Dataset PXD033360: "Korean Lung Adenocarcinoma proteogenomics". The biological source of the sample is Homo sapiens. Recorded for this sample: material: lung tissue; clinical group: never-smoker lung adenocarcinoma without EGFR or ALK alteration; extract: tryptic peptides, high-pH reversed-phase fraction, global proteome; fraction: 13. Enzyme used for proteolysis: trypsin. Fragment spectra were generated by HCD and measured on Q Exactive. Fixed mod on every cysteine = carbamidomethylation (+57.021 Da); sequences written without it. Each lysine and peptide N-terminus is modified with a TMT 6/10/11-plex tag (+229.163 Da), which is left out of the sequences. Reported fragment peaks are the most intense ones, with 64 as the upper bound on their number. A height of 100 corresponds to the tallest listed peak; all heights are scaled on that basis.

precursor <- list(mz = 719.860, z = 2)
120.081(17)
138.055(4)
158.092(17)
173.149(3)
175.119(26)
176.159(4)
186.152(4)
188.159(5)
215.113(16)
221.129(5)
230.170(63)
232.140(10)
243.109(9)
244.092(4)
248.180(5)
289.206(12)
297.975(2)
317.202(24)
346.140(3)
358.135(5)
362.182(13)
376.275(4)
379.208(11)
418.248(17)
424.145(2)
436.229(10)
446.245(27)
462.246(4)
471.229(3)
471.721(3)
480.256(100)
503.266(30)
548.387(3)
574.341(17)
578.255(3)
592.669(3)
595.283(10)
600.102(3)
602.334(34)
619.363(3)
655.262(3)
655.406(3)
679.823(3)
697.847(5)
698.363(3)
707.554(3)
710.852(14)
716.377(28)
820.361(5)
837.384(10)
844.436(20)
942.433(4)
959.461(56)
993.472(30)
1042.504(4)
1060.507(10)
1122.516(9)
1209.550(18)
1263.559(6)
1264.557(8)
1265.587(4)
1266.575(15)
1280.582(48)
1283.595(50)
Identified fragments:
175.12 y1
232.14 y2
379.21 y3
480.26 y4
595.28 y5
837.38 y7
993.47 y9
1122.52 y10
317.20 b1
446.25 b2
503.27 b3
602.33 b4
716.38 b5
844.44 b6
959.46 b7
1060.51 b8
158.09 y1-17
215.11 y2-17
462.25 y4-18
578.26 y5-17
820.36 y7-17
698.36 b5-18
942.43 b7-17
1042.50 b8-18
289.21 a1
418.25 a2
574.34 a4
710.85 parent-18^2+
243.11 internal NQ
244.09 internal QD
358.14 internal NQD
120.08 imm. F
230.17 tag ion
Sequence: SEGVNQDTFGR
Match confidence: 0.99
Lower-ranked matches: n/a
Intensity explained: 73%
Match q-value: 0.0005
Protein's organism: Homo sapiens
Observed mass: 1437.705 Da
Peptide ends: one end was not made by the enzyme
Order not fixed by the main ion series: none